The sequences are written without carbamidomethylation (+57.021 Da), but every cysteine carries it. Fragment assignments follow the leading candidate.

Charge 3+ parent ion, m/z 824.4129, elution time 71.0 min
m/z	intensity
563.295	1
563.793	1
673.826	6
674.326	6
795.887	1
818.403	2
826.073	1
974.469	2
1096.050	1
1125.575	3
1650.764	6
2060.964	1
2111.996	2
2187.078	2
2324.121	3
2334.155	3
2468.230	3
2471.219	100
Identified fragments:
y9 1125.58
y9++ 563.30
y17 2187.08
y18 +F 2334.16
b10++ 673.83
b12++ +PF 795.89
b15++ +VEE 974.47
precursor-H2O+++ 818.40
precursor 2471.22
y9++ M+1 563.79
b10++ M+1 674.33
Best match: HFQEYRDELKPFVEEYLTK (90%)
Modifications: none | Monoisotopic mass: 2470.2169 Da | Backbone bonds with an ion: 5 of 18 | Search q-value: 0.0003 | Precursor neutral mass: 2470.217 Da

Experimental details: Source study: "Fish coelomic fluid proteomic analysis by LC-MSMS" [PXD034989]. The digesting enzyme was trypsin. Spectra from timsTOF Pro.